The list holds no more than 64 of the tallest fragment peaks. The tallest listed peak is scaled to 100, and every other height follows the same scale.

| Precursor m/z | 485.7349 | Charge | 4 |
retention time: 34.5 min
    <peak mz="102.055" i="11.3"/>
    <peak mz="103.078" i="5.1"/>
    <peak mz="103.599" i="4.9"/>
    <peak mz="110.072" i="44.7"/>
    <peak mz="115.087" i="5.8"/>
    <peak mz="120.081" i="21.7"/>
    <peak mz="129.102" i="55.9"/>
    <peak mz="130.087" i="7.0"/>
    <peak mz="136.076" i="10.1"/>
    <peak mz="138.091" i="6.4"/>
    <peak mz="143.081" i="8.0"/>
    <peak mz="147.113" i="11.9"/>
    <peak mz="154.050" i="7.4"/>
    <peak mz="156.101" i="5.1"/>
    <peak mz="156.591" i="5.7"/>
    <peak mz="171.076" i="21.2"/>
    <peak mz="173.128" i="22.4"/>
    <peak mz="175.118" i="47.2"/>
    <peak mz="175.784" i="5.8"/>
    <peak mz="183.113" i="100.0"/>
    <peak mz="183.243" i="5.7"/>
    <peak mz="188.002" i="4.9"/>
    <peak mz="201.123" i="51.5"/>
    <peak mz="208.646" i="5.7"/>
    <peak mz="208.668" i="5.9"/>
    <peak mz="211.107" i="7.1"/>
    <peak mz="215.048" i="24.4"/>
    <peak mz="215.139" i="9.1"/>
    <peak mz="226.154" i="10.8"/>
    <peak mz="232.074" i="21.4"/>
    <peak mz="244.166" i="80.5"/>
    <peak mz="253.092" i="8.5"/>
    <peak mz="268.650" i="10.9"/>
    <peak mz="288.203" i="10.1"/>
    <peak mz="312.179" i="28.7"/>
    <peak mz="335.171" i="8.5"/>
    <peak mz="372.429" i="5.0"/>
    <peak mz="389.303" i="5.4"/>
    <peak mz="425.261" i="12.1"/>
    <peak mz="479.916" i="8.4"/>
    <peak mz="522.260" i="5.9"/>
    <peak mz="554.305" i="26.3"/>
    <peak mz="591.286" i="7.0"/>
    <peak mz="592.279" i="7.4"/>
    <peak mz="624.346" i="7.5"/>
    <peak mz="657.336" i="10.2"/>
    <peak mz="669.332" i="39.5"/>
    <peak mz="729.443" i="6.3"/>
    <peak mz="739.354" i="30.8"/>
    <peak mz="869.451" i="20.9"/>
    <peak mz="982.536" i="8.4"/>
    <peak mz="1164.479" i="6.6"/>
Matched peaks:
201.12: a2+
175.12: y1+
110.07: imm H
669.33: y5+
312.18: y2+
554.31: y4+
869.45: y7+
425.26: y3+
102.06: a1+
268.65: y4-H2O++
335.17: y5++
982.54: y8+
624.35: y10++
211.11: b2-H2O+
156.59: y2++
Match: EVSM[+15.9949]DDHKLSLDELHR
ID confidence: 0.99
Mods: oxidation on M4; Monoisotopic mass: 1938.9105 Da; Precursor mass error: -0.0 ppm; Explained intensity: 36%; Measured neutral mass: 1938.910 Da; Order not fixed by the main ion series: E1-D6, H7-K8, S10-L11

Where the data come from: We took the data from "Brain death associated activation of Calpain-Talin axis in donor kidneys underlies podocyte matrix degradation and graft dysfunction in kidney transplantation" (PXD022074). This one is from Homo sapiens. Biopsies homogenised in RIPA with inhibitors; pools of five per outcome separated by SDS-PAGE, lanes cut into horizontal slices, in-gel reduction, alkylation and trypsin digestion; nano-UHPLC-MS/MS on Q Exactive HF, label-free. Sample conditions: run type: fraction series; material: kidney cortex biopsy, pooled; fraction: gel slice 06. Proteolysis was carried out with trypsin. The measurements were made on Q Exactive HF.